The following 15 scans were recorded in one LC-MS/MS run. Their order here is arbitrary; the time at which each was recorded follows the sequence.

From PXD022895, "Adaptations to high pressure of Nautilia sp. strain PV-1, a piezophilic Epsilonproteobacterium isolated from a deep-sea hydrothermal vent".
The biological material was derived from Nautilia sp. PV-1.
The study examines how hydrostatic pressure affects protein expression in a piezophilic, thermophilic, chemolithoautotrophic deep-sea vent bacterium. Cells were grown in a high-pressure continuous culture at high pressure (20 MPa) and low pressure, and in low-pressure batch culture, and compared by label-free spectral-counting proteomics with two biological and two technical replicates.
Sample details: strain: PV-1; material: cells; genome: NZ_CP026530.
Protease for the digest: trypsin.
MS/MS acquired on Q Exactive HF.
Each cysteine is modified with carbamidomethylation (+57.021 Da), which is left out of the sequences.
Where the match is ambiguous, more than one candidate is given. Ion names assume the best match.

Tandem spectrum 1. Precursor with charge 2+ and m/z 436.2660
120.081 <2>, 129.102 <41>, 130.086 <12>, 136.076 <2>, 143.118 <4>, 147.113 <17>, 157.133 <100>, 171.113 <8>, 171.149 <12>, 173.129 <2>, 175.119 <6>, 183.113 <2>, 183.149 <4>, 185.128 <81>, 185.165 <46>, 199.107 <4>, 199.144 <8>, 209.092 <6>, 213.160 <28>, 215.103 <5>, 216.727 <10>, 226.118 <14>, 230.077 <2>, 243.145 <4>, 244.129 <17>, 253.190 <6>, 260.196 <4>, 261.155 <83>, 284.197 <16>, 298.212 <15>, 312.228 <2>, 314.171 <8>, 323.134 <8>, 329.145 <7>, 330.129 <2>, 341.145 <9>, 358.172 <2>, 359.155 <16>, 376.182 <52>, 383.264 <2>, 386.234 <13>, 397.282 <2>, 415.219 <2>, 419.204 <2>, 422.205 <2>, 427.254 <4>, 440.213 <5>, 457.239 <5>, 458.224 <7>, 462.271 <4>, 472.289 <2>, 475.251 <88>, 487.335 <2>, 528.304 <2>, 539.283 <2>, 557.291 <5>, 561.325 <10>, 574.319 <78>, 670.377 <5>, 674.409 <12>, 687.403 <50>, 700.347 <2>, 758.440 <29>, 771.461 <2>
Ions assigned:
| m/z | ion |
|---|---|
| 147.113 | y1 +K |
| 261.155 | y2 +N |
| 376.182 | y3 +D |
| 475.251 | y4 +V |
| 574.319 | y5 +V |
| 687.403 | y6 +I |
| 758.440 | y7 +A |
| 185.128 | b2 +LA |
| 298.212 | b3 +I |
| 397.282 | b4 +V |
| 129.102 | y1-H2O |
| 130.086 | y1-NH3 |
| 243.145 | y2-H2O |
| 244.129 | y2-NH3 |
| 358.172 | y3-H2O |
| 359.155 | y3-NH3 |
| 457.239 | y4-H2O |
| 458.224 | y4-NH3 |
| 557.291 | y5-NH3 |
| 670.377 | y6-NH3 |
| 157.133 | a2 |
| 171.149 | int(VV-CO) |
| 185.165 | int(IV-CO) |
| 199.144 | int(VV) |
| 213.160 | int(IV) |
| 215.103 | int(VD) |
| 230.077 | int(DN) |
| 284.197 | int(AIV) |
| 312.228 | int(IVV) |
| 314.171 | int(VVD) |
| 329.145 | int(VDN) |
| 383.264 | int(AIVV) |
| 427.254 | int(IVVD) |
Candidates, best first:
1. LAIVVDNK (very high, 99%)
RT (min): 62.7

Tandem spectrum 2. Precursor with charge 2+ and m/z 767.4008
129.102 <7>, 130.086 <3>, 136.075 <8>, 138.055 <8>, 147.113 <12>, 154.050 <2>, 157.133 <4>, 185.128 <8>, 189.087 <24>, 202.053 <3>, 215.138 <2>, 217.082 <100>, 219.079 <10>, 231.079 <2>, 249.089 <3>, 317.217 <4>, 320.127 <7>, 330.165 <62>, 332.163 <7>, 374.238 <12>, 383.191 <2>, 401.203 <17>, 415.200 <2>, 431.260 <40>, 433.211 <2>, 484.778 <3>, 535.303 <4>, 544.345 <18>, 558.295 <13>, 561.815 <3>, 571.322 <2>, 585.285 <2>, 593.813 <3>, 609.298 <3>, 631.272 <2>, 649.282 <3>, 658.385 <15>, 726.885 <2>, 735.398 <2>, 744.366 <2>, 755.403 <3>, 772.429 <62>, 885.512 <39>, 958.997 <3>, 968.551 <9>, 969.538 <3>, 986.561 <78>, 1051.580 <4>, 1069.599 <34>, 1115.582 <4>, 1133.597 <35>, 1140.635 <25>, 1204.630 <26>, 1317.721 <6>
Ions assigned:
| m/z | ion |
|---|---|
| 147.113 | y1 +K |
| 317.217 | y3 +GI |
| 374.238 | y4 +G |
| 431.260 | y5 +G |
| 544.345 | y6 +L |
| 658.385 | y7 +N |
| 772.429 | y8 +N |
| 885.512 | y9 +L |
| 986.561 | y10 +T |
| 1133.597 | y11 +M(+15.99) |
| 1204.630 | y12 +A |
| 1317.721 | y13 +L |
| 217.082 | b2 +SE |
| 330.165 | b3 +L |
| 401.203 | b4 +A |
| 649.282 | b6 +M(+15.99)T |
| 129.102 | y1-H2O |
| 130.086 | y1-NH3 |
| 755.403 | y8-NH3 |
| 968.551 | y10-H2O |
| 969.538 | y10-NH3 |
| 484.778 | y10-H2O^2 |
| 1069.599 | y11-CH4SO |
| 1115.582 | y11-H2O |
| 558.295 | y11-H2O^2 |
| 1140.635 | y12-CH4SO |
| 593.813 | y12-H2O^2 |
| 383.191 | b4-H2O |
| 585.285 | b6-CH4SO |
| 631.272 | b6-H2O |
| 744.366 | b7-H2O |
| 189.087 | a2 |
| 735.398 | parent-CH4SO^2 |
| 157.133 | int(LA-CO) |
| 185.128 | int(LA) |
| 215.138 | int(TL) |
| 219.079 | int(AM(+15.99)) |
| 231.079 | int(M(+15.99)T-H2O) |
| 249.089 | int(M(+15.99)T) |
| 320.127 | int(AM(+15.99)T) |
| 332.163 | int(LAM(+15.99)) |
| 433.211 | int(LAM(+15.99)T) |
Candidates, best first:
1. SELAM(+15.99)TLNNLGGGIK (very high, 99%)
RT (min): 118.7

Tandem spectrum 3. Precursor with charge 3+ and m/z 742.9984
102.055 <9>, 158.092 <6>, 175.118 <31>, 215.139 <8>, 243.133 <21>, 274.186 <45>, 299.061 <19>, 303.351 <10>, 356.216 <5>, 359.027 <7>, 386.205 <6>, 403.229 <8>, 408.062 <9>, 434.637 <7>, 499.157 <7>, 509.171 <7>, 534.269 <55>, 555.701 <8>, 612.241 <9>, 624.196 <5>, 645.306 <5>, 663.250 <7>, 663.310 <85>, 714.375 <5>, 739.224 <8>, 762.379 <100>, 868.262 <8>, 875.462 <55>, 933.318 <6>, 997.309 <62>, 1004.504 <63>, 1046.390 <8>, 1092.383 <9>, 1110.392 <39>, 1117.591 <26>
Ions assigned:
| m/z | ion |
|---|---|
| 175.118 | y1 +R |
| 274.186 | y2 +V |
| 403.229 | y3 +E |
| 534.269 | y4 +M |
| 663.310 | y5 +E |
| 762.379 | y6 +V |
| 875.462 | y7 +L |
| 1004.504 | y8 +E |
| 1117.591 | y9 +L |
| 509.171 | b4 |
| 624.196 | b5 +D |
| 739.224 | b6 +D |
| 868.262 | b7 +E |
| 997.309 | b8 +E |
| 1110.392 | b9 +L |
| 158.092 | y1-NH3 |
| 386.205 | y3-NH3 |
| 645.306 | y5-H2O |
| 1046.390 | b9-CH4SO |
| 1092.383 | b9-H2O |
| 215.139 | int(EL-CO) |
| 243.133 | int(EL) |
| 356.216 | int(ELL) |
| 102.055 | imm(E) |
Candidates, best first:
1. M(+15.99)DM(+15.99)VDDEELLELVEMEVR (very high, 99%)
RT (min): 153.4

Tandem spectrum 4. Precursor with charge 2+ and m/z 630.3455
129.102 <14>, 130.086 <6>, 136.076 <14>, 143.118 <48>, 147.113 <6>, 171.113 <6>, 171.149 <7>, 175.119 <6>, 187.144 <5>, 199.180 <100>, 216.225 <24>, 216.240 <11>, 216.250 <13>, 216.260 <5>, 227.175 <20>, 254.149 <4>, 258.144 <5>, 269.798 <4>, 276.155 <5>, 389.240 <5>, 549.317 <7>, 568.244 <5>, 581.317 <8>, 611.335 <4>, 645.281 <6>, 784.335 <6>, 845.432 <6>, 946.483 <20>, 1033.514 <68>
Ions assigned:
| m/z | ion |
|---|---|
| 147.113 | y1 +K |
| 276.155 | y2 +E |
| 389.240 | y3 +I |
| 845.432 | y7 |
| 946.483 | y8 +T |
| 1033.514 | y9 +S |
| 227.175 | b2 +LI |
| 129.102 | y1-H2O |
| 130.086 | y1-NH3 |
| 258.144 | y2-H2O |
| 199.180 | a2 |
Candidates, best first:
1. LISTDNNIIEK (very high, 99%)
RT (min): 67.8

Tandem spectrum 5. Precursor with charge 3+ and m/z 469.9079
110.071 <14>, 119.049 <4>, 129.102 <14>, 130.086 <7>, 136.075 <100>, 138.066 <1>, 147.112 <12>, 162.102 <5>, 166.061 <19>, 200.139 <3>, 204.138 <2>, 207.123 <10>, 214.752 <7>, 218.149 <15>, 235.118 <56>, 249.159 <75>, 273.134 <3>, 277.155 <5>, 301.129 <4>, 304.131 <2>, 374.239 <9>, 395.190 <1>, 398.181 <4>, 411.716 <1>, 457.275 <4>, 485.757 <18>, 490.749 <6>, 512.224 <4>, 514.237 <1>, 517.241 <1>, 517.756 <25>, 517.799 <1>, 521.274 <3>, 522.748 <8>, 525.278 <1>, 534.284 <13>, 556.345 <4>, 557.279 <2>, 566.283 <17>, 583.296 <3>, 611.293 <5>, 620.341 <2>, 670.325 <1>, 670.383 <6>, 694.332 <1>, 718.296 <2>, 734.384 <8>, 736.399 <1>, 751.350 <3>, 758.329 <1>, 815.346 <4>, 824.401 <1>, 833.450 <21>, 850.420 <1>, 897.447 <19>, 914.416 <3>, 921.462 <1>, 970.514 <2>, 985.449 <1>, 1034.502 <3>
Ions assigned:
| m/z | ion |
|---|---|
| 147.112 | y1 +K |
| 218.149 | y2 +A |
| 374.239 | y4 +GV |
| 521.274 | y5 +M(+15.99) |
| 620.341 | y6 +V |
| 734.384 | y7 +N |
| 897.447 | y8 +Y |
| 1034.502 | y9 +H |
| 517.756 | y9^2 |
| 566.283 | y10^2 +P |
| 277.155 | b2 +YI |
| 129.102 | y1-H2O |
| 130.086 | y1-NH3 |
| 200.139 | y2-H2O |
| 457.275 | y5-CH4SO |
| 556.345 | y6-CH4SO |
| 670.383 | y7-CH4SO |
| 833.450 | y8-CH4SO |
| 970.514 | y9-CH4SO |
| 485.757 | y9-CH4SO^2 |
| 534.284 | y10-CH4SO^2 |
| 249.159 | a2 |
| 207.123 | int(PH-CO) |
| 235.118 | int(PH) |
| 273.134 | int(HY-CO) |
| 301.129 | int(HY) |
| 304.131 | int(VM(+15.99)G) |
| 398.181 | int(PHY) |
| 512.224 | int(PHYN) |
| 514.237 | int(HYNV) |
| 611.293 | int(PHYNV) |
| 758.329 | int(PHYNVM(+15.99)) |
| 110.071 | imm(H) |
| 136.075 | imm(Y) |
Candidates, best first:
1. YIPHYNVM(+15.99)GVAK (very high, 99%)
RT (min): 63.4

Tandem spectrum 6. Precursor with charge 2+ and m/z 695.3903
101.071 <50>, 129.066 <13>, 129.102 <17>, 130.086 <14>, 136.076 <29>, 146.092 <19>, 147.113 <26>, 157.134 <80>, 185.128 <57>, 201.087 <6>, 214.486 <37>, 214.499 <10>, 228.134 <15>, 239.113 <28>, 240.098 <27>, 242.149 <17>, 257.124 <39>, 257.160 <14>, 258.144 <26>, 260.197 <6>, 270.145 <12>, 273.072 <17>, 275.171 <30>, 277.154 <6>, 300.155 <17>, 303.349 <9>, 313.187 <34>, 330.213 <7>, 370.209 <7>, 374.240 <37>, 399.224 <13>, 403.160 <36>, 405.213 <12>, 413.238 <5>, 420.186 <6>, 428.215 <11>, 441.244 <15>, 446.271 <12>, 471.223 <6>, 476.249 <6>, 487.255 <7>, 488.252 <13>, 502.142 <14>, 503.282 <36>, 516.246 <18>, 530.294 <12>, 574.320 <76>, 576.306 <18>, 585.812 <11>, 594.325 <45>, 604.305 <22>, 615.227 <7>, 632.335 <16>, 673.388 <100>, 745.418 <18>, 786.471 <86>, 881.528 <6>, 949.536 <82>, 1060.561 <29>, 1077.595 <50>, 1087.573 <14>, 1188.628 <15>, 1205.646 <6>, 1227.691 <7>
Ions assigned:
| m/z | ion |
|---|---|
| 147.113 | y1 +K |
| 275.171 | y2 +Q |
| 374.240 | y3 +V |
| 503.282 | y4 +E |
| 574.320 | y5 +A |
| 673.388 | y6 +V |
| 786.471 | y7 +I |
| 949.536 | y8 +Y |
| 1077.595 | y9 +Q |
| 1205.646 | y10 +Q |
| 185.128 | b2 +AL |
| 313.187 | b3 +Q |
| 441.244 | b4 +Q |
| 604.305 | b5 +Y |
| 129.102 | y1-H2O |
| 130.086 | y1-NH3 |
| 257.160 | y2-H2O |
| 258.144 | y2-NH3 |
| 1060.561 | y9-NH3 |
| 530.294 | y9-H2O^2 |
| 1188.628 | y10-NH3 |
| 594.325 | y10-H2O^2 |
| 157.134 | a2 |
| 201.087 | int(AE) |
| 228.134 | int(VQ) |
| 242.149 | int(LQ) |
| 257.124 | int(QQ) |
| 277.154 | int(YI) |
| 300.155 | int(VAE) |
| 370.209 | int(LQQ) |
| 399.224 | int(VAEV) |
| 405.213 | int(QYI) |
| 413.238 | int(IVAE) |
| 420.186 | int(QQY) |
| 428.215 | int(AEVQ) |
| 101.071 | imm(Q) |
| 136.076 | imm(Y) |
Candidates, best first:
1. ALQQYIVAEVQK (very high, 99%)
RT (min): 107.5

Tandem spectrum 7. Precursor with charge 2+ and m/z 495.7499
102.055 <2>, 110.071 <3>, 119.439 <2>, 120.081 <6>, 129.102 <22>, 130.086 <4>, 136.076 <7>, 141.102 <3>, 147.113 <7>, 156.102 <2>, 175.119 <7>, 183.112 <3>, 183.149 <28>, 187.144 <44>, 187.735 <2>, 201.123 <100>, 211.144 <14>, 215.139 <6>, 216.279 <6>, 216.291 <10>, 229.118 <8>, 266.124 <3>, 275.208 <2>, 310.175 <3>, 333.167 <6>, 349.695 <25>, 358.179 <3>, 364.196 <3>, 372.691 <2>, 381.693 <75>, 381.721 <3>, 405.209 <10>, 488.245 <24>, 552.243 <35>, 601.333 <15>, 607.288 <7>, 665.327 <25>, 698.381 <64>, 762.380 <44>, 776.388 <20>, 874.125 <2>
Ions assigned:
| m/z | ion |
|---|---|
| 175.119 | y1 +R |
| 405.209 | y3 +TE |
| 552.243 | y4 +M(+15.99) |
| 665.327 | y5 +L |
| 333.167 | y5^2 |
| 762.380 | y6 +P |
| 381.693 | y6^2 |
| 229.118 | b2 +DI |
| 488.245 | y4-CH4SO |
| 601.333 | y5-CH4SO |
| 698.381 | y6-CH4SO |
| 349.695 | y6-CH4SO^2 |
| 372.691 | y6-H2O^2 |
| 201.123 | a2 |
| 183.149 | int(IP-CO) |
| 211.144 | int(IP) |
| 358.179 | int(PLM(+15.99)) |
| 102.055 | imm(E) |
Candidates, best first:
1. DIPLM(+15.99)TER (very high, 99%)
RT (min): 56.2

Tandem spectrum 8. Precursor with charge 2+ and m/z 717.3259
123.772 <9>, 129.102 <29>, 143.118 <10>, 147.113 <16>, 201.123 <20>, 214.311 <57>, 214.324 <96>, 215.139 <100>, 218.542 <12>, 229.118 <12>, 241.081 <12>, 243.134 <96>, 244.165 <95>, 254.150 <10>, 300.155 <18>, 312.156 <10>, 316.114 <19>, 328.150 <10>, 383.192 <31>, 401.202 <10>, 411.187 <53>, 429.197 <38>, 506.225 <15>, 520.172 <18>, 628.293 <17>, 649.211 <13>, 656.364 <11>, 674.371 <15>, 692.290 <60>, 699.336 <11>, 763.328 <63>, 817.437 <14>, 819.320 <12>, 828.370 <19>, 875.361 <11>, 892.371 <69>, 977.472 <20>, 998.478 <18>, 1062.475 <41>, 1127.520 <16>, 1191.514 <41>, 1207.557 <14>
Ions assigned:
| m/z | ion |
|---|---|
| 147.113 | y1 +K |
| 244.165 | y2 +P |
| 506.225 | y4 +M(+15.99)D |
| 692.290 | y6 +GE |
| 763.328 | y7 +A |
| 892.371 | y8 +E |
| 1062.475 | y10 +GI |
| 1191.514 | y11 +E |
| 243.134 | b2 +IE |
| 429.197 | b4 +EG |
| 129.102 | y1-H2O |
| 628.293 | y6-CH4SO |
| 828.370 | y8-CH4SO |
| 998.478 | y10-CH4SO |
| 1127.520 | y11-CH4SO |
| 411.187 | b4-H2O |
| 215.139 | a2 |
| 401.202 | a4 |
| 300.155 | int(EGI) |
| 316.114 | int(EEG) |
Candidates, best first:
1. IEEGIEAGEM(+15.99)DPK (very high, 99%)
RT (min): 47.9

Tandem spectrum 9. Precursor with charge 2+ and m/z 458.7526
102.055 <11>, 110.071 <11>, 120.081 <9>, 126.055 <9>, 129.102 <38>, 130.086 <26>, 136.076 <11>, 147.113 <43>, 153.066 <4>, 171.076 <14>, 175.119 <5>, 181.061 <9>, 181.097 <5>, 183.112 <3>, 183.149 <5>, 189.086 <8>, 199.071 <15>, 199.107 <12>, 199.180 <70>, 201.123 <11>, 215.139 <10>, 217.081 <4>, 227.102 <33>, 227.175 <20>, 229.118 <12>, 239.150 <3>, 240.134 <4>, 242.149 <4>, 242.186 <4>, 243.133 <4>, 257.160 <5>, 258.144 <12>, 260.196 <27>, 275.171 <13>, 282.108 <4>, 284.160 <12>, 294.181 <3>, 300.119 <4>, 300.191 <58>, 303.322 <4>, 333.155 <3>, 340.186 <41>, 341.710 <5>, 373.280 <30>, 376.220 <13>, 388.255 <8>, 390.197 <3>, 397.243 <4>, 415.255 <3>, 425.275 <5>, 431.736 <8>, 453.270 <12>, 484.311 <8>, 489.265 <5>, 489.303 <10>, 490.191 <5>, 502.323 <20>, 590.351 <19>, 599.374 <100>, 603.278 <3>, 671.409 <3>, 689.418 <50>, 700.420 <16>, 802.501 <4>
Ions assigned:
| m/z | ion |
|---|---|
| 147.113 | y1 +K |
| 260.196 | y2 +L |
| 373.280 | y3 +L |
| 502.323 | y4 +E |
| 599.374 | y5 +P |
| 300.191 | y5^2 |
| 700.420 | y6 +T |
| 217.081 | b2 +ES |
| 129.102 | y1-H2O |
| 130.086 | y1-NH3 |
| 242.186 | y2-H2O |
| 484.311 | y4-H2O |
| 341.710 | y6-H2O^2 |
| 199.071 | b2-H2O |
| 300.119 | b3-H2O |
| 102.055 | a1 |
| 189.086 | a2 |
| 181.097 | int(TP-H2O) |
| 199.107 | int(TP) |
| 199.180 | int(LL-CO) |
| 215.139 | int(EL-CO) |
| 227.102 | int(PE) |
| 227.175 | int(LL) |
| 243.133 | int(EL) |
| 340.186 | int(PEL) |
| 453.270 | int(PELL) |
Candidates, best first:
1. ESTPELLK (very high, 99%)
RT (min): 59.9

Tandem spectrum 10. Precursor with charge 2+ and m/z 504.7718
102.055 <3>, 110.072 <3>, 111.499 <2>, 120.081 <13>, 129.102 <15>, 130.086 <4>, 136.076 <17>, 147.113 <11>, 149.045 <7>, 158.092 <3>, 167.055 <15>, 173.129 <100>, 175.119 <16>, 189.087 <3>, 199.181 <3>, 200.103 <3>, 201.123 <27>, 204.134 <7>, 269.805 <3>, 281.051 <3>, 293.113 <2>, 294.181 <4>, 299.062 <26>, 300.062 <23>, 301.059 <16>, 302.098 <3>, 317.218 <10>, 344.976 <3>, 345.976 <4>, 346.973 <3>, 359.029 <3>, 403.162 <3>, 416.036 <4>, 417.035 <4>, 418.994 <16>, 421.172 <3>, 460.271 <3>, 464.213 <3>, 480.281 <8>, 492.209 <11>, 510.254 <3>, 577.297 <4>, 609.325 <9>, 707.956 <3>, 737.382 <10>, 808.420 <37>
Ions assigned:
| m/z | ion |
|---|---|
| 147.113 | y1 +K |
| 204.134 | y2 +G |
| 317.218 | y3 +I |
| 480.281 | y4 +Y |
| 609.325 | y5 +E |
| 737.382 | y7 +GA |
| 808.420 | y8 +A |
| 201.123 | b2 +SI |
| 129.102 | y1-H2O |
| 130.086 | y1-NH3 |
| 173.129 | a2 |
| 200.103 | int(AGA) |
| 293.113 | int(EY) |
| 421.172 | int(GAEY) |
| 102.055 | imm(E) |
| 136.076 | imm(Y) |
Candidates, best first:
1. SIAGAEYIGK (very high, 99%)
RT (min): 60.4

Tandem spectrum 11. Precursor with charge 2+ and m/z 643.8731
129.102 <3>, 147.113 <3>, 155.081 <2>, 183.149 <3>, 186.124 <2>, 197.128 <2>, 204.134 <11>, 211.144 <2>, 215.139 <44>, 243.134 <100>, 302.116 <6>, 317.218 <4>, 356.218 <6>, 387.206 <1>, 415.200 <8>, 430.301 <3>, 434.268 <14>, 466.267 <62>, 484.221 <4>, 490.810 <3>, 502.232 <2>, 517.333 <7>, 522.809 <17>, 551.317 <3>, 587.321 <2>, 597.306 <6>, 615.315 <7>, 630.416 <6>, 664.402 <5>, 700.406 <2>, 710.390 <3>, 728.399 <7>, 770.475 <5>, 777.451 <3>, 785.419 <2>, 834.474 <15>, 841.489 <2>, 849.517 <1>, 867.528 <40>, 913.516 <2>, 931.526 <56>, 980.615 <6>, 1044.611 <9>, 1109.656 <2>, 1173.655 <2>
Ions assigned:
| m/z | ion |
|---|---|
| 147.113 | y1 +K |
| 204.134 | y2 +G |
| 317.218 | y3 +L |
| 430.301 | y4 +L |
| 517.333 | y5 +S |
| 630.416 | y6 +L |
| 777.451 | y7 +M(+15.99) |
| 834.474 | y8 +G |
| 931.526 | y9 +P |
| 466.267 | y9^2 |
| 1044.611 | y10 +L |
| 522.809 | y10^2 |
| 1173.655 | y11 +E |
| 243.134 | b2 +IE |
| 356.218 | b3 +L |
| 129.102 | y1-H2O |
| 186.124 | y2-H2O |
| 770.475 | y8-CH4SO |
| 867.528 | y9-CH4SO |
| 913.516 | y9-H2O |
| 434.268 | y9-CH4SO^2 |
| 980.615 | y10-CH4SO |
| 490.810 | y10-CH4SO^2 |
| 1109.656 | y11-CH4SO |
| 215.139 | a2 |
| 155.081 | int(PG) |
| 183.149 | int(LP-CO) |
| 211.144 | int(LP) |
| 302.116 | int(PGM(+15.99)) |
| 415.200 | int(LPGM(+15.99)) |
| 502.232 | int(PGM(+15.99)LS) |
| 615.315 | int(PGM(+15.99)LSL) |
Candidates, best first:
1. IELPGM(+15.99)LSLLGK (very high, 99%)
RT (min): 134.9

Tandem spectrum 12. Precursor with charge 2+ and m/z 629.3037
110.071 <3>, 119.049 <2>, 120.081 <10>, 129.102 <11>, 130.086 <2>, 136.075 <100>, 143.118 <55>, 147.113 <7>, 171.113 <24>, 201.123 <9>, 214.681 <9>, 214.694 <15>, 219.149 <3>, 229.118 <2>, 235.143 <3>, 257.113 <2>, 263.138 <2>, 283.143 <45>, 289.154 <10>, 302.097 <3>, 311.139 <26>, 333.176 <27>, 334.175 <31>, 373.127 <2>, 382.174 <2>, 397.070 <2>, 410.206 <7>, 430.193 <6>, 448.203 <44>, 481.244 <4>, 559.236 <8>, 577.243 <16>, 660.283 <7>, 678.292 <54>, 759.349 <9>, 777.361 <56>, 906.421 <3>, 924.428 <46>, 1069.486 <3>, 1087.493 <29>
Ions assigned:
| m/z | ion |
|---|---|
| 147.113 | y1 +K |
| 333.176 | y3 +GE |
| 448.203 | y4 +D |
| 577.243 | y5 +E |
| 678.292 | y6 +T |
| 777.361 | y7 +V |
| 924.428 | y8 +F |
| 1087.493 | y9 +Y |
| 171.113 | b2 +AV |
| 334.175 | b3 +Y |
| 481.244 | b4 +F |
| 129.102 | y1-H2O |
| 130.086 | y1-NH3 |
| 430.193 | y4-H2O |
| 559.236 | y5-H2O |
| 660.283 | y6-H2O |
| 759.349 | y7-H2O |
| 906.421 | y8-H2O |
| 1069.486 | y9-H2O |
| 143.118 | a2 |
| 201.123 | int(VT) |
| 235.143 | int(VY-CO) |
| 263.138 | int(VY) |
| 283.143 | int(YF-CO) |
| 302.097 | int(EDG) |
| 311.139 | int(YF) |
| 410.206 | int(VYF) |
| 120.081 | imm(F) |
| 136.075 | imm(Y) |
Candidates, best first:
1. AVYFVTEDGEK (very high, 99%)
RT (min): 72.7

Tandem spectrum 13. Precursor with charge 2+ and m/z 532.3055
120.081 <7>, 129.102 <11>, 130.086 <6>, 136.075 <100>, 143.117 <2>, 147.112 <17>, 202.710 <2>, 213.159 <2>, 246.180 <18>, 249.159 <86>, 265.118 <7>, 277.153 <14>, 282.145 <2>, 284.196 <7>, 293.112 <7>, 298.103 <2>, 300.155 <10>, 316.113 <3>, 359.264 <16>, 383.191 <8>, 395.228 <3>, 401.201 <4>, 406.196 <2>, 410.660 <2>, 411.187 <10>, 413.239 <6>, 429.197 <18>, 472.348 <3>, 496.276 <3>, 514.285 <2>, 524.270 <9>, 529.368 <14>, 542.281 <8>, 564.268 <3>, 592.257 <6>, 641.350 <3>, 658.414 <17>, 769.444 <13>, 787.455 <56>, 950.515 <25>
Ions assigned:
| m/z | ion |
|---|---|
| 147.112 | y1 +K |
| 246.180 | y2 +V |
| 359.264 | y3 +I |
| 472.348 | y4 +L |
| 529.368 | y5 +G |
| 658.414 | y6 +E |
| 787.455 | y7 +E |
| 950.515 | y8 +Y |
| 277.153 | b2 +LY |
| 406.196 | b3 +E |
| 592.257 | b5 +EG |
| 129.102 | y1-H2O |
| 130.086 | y1-NH3 |
| 769.444 | y7-H2O |
| 249.159 | a2 |
| 564.268 | a5 |
| 213.159 | int(IV) |
| 265.118 | int(YE-CO) |
| 282.145 | int(EGL-H2O) |
| 284.196 | int(GLI) |
| 293.112 | int(YE) |
| 298.103 | int(EEG-H2O) |
| 300.155 | int(EGL) |
| 316.113 | int(EEG) |
| 413.239 | int(EGLI) |
| 429.197 | int(EEGL) |
| 136.075 | imm(Y) |
Candidates, best first:
1. LYEEGLIVK (very high, 99%)
RT (min): 87.5

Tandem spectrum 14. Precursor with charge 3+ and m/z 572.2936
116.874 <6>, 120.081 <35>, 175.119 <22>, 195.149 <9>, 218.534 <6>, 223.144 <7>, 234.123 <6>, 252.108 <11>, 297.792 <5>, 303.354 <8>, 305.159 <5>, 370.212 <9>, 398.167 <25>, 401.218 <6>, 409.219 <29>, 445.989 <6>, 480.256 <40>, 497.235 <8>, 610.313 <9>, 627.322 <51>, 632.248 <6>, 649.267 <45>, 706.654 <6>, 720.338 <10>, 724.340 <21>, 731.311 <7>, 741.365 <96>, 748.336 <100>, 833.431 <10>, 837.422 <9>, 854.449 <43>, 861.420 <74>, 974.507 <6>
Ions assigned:
| m/z | ion |
|---|---|
| 175.119 | y1 +R |
| 409.219 | y3 +SF |
| 480.256 | y4 +A |
| 627.322 | y5 +F |
| 741.365 | y6 +N |
| 854.449 | y7 +L |
| 252.108 | b2 +NH |
| 649.267 | b6 |
| 748.336 | b7 +V |
| 861.420 | b8 +L |
| 974.507 | b9 +L |
| 305.159 | y2-NH3 |
| 724.340 | y6-NH3 |
| 837.422 | y7-NH3 |
| 731.311 | b7-NH3 |
| 720.338 | a7 |
| 398.167 | int(PNAD) |
| 497.235 | int(PNADV) |
| 120.081 | imm(F) |
Candidates, best first:
1. NHPNADVLLNFASFR (very high, 99%)
RT (min): 133.4

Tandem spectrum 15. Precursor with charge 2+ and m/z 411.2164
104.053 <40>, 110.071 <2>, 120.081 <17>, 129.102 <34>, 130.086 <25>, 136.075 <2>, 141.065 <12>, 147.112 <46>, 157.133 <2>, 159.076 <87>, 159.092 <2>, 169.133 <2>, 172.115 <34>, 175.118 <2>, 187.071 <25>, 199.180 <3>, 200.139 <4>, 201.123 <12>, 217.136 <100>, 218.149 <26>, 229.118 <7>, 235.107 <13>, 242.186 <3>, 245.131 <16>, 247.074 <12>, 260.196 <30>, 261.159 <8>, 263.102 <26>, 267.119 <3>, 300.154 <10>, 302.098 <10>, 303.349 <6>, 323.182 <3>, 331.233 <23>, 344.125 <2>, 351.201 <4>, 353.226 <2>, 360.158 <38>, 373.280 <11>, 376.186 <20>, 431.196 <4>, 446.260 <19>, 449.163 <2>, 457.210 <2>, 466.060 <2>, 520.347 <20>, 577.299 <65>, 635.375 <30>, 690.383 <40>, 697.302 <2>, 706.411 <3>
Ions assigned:
| m/z | ion |
|---|---|
| 147.112 | y1 +K |
| 218.149 | y2 +A |
| 331.233 | y3 +L |
| 446.260 | y4 +D |
| 577.299 | y5 +M |
| 690.383 | y6 +L |
| 245.131 | b2 +ML |
| 129.102 | y1-H2O |
| 130.086 | y1-NH3 |
| 200.139 | y2-H2O |
| 201.123 | y2-NH3 |
| 217.136 | a2 |
| 229.118 | int(DL) |
| 247.074 | int(MD) |
| 300.154 | int(DLA) |
| 360.158 | int(LMD) |
| 431.196 | int(MDLA) |
| 104.053 | imm(M) |
Candidates, best first:
1. MLMDLAK (very high, 99%)
RT (min): 82.5